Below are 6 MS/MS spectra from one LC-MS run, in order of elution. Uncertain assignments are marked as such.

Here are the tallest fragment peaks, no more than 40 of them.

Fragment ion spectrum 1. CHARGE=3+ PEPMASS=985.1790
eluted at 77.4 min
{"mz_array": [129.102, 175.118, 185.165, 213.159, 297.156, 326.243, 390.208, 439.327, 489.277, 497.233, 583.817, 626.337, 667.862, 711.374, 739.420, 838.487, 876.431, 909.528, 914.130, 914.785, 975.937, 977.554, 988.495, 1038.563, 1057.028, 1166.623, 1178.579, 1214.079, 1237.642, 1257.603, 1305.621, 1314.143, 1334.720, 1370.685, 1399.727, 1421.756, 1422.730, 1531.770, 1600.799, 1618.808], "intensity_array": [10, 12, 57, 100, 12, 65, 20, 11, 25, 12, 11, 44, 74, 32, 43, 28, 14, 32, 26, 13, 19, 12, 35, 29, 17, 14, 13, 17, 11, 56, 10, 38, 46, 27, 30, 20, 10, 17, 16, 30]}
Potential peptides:
1) VIIISANEHPDDNISPAQEAVLHVQSR with an M+1 precursor | 99%
Modified residues: none
Assigned peaks: {"213.159": "b2", "667.862": "y12++", "326.243": "b3", "185.165": "a2", "1257.603": "y23++", "1334.720": "y12", "626.337": "y5", "739.420": "y6", "1314.143": "y24++", "988.495": "y18++", "711.374": "y13++", "909.528": "y8", "1618.808": "b15", "1038.563": "y9", "838.487": "y7", "1370.685": "y25++", "914.130": "y25+++", "489.277": "y4", "390.208": "y3", "1421.756": "y13", "1214.079": "y22++", "1057.028": "y19++", "1531.770": "b14", "1600.799": "b15-H2O", "1166.623": "y10", "876.431": "y24+++", "1178.579": "y21++", "297.156": "int PAQ", "175.118": "y1", "497.233": "int PAQEA", "439.327": "b4", "583.817": "y10++", "1305.621": "y24-NH3++"}

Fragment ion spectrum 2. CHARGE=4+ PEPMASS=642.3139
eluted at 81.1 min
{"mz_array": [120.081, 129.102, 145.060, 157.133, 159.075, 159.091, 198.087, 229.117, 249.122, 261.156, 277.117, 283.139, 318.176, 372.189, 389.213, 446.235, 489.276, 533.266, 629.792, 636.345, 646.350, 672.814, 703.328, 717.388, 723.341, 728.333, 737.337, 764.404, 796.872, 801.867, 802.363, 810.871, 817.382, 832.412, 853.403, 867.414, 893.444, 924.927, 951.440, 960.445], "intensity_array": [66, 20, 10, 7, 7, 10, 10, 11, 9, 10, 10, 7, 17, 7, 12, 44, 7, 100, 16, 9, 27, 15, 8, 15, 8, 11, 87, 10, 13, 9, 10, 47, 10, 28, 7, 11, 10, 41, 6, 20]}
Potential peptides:
1) GSAPNIHDVHSTQEFLDALSGAGNK with an M+1 precursor | 99%
Modified residues: none
Protein match: Thioredoxin domain-containing protein (AXG93_4448s1140, A0A176VCP7)
Protein's organism: Marchantia polymorpha
Assigned peaks: {"533.266": "y6", "737.337": "b14++", "120.081": "imm(F)", "810.871": "b15++", "446.235": "y5", "924.927": "b17++", "832.412": "y9", "646.350": "y7", "960.445": "b18++", "129.102": "y1-H2O", "318.176": "y3", "717.388": "y8", "672.814": "b13++", "389.213": "y4", "728.333": "b14-H2O++", "867.414": "b16++", "229.117": "int LD", "261.156": "y2", "802.363": "b15-NH3++", "145.060": "b2", "198.087": "b3-H2O", "277.117": "int EF", "249.122": "int EF-CO", "801.867": "b15-H2O++", "283.139": "int APN", "159.075": "int SA", "372.189": "y4-NH3", "951.440": "b18-H2O++"}

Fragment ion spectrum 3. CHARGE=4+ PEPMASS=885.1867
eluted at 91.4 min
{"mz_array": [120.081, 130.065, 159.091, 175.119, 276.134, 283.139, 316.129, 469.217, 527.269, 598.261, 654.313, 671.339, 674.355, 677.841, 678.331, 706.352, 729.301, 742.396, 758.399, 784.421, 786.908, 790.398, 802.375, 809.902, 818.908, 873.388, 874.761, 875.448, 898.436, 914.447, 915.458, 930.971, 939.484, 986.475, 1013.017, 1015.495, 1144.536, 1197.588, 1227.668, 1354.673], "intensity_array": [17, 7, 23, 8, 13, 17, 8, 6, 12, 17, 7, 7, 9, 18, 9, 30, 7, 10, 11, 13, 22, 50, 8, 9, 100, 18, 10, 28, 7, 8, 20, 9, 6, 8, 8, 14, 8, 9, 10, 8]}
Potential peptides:
1) ISGINAEVMPGQWEFQIGPAGPLETGDHVM(ox)IAR with an M+1 precursor | 85%
2) ISGINAEVMPGQWEFQIGPAGPLETGDH(ox)VMIAR with an M+1 precursor | 5%
Modified residues: oxidation on M30
Assigned peaks under the best match: {"818.908": "y16++", "790.398": "y15++", "706.352": "y13++", "875.448": "y17++", "159.091": "imm(W)", "786.908": "y16-CH4SO++", "915.458": "b9", "677.841": "y12++", "120.081": "imm(F)", "283.139": "int PGQ", "598.261": "int PGQWE", "1015.495": "y9", "784.421": "b8", "276.134": "int FQ", "527.269": "y15+++", "758.399": "y15-CH4SO++", "742.396": "y6", "874.761": "y24+++", "674.355": "y13-CH4SO++", "1197.588": "b12", "809.902": "y16-H2O++", "930.971": "y18-NH3++", "175.119": "y1", "316.129": "int WE", "1144.536": "y10", "1013.017": "y19++", "1354.673": "y12", "914.447": "y8", "898.436": "b9-NH3", "939.484": "y18++", "469.217": "int PGQW"}

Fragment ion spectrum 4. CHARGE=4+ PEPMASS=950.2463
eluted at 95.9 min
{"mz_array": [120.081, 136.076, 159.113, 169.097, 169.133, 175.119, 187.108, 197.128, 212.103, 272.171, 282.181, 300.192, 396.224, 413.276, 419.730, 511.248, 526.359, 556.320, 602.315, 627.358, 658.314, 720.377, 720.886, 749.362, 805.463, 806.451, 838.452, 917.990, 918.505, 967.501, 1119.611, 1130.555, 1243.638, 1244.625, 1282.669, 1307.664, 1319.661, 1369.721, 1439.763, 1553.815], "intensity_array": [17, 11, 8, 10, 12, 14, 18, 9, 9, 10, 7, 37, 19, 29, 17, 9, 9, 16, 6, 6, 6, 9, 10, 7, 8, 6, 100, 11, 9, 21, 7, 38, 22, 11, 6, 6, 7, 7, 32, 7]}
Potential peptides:
1) SVLIINGAQAGAQGFSNAFDPALNPVLYEPNAPQGVR with an M+2 precursor | 80%
2) SVLIIN(deam)GAQAGAQGFSNAFDPALNPVLYEPNAPQGVR with an M+1 precursor | 5%
3) other | 15%
Protein match: Galactose oxidase-like Early set domain-containing protein (AXG93_4804s1150, A0A176VMA7)
Protein's organism: Marchantia polymorpha
Assigned peaks under the best match: {"838.452": "y8", "1130.555": "y10", "300.192": "b3", "1439.763": "y13", "413.276": "b4", "1243.638": "y11", "967.501": "y9", "396.224": "int PALN", "187.108": "b2", "120.081": "imm(F)", "419.730": "y8++", "556.320": "y5", "175.119": "y1", "169.133": "int PV-CO", "917.990": "y17++", "136.076": "imm(Y)", "169.097": "b2-H2O", "197.128": "int PV", "526.359": "b5", "212.103": "int NP", "159.113": "a2", "282.181": "b3-H2O", "1553.815": "y14", "602.315": "int PVLYE", "627.358": "y6"}

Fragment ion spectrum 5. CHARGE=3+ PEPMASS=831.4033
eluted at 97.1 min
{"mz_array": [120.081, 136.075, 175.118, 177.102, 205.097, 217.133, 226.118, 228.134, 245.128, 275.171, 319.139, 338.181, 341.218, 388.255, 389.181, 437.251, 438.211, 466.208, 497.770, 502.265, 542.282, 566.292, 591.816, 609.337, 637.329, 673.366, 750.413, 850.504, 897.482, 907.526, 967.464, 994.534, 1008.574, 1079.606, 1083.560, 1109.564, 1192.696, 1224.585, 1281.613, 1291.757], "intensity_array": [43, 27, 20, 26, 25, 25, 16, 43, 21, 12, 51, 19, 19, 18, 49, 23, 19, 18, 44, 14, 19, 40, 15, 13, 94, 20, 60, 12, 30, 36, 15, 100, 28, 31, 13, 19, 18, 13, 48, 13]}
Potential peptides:
1) GFNFPYQIGSVGDDPFLAEVYR with an M+1 precursor | 99%
Modified residues: none
Protein match: Protein phosphatase (AXG93_4225s1020, A0A176WRR0)
Protein's organism: Marchantia polymorpha
Assigned peaks: {"994.534": "y8", "637.329": "y5", "750.413": "y6", "319.139": "b3", "389.181": "int PYQ", "1281.613": "y11", "497.770": "y8++", "120.081": "imm(F)", "566.292": "y4", "897.482": "y7", "136.075": "imm(Y)", "177.102": "a2", "217.133": "int FP-CO", "205.097": "b2", "437.251": "y3", "245.128": "int FP", "175.118": "y1", "1109.564": "y9", "338.181": "y2", "438.211": "a4", "466.208": "b4", "967.464": "b8", "502.265": "int PYQI", "1224.585": "y10"}

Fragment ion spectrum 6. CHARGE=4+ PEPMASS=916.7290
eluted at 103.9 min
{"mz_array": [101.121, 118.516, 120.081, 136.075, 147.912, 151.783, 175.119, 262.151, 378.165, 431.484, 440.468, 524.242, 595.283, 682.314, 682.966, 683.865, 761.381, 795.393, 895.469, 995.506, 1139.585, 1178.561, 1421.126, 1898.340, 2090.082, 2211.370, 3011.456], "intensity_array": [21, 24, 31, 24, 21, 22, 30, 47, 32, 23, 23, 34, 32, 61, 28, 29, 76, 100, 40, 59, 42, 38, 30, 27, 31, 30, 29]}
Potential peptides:
1) VYDVQGVPSLVILDSDAQIIQEDAVTVISAFDSR with an M+1 precursor | 90%
Modified residues: none
Assigned peaks: {"795.393": "y7", "761.381": "b7", "682.314": "y6", "995.506": "y9", "262.151": "y2", "524.242": "y4", "378.165": "b3", "595.283": "y5", "120.081": "imm(F)", "175.119": "y1", "136.075": "imm(Y)"}

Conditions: The sample derives from Marchantia polymorpha. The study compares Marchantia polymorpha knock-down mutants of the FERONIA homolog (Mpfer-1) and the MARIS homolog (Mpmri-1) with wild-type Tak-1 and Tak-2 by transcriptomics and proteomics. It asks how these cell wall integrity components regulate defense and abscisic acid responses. Sample conditions: run type: fraction series; material: thallus with rhizoids; pooled conditions: Tak-1, Tak-2, Mpfer-1, Mpmri-1; extract: strong cation exchange fractionation; fraction: SCX fraction 8. Digestion was done with trypsin. Acquisition: HCD on Q Exactive Plus.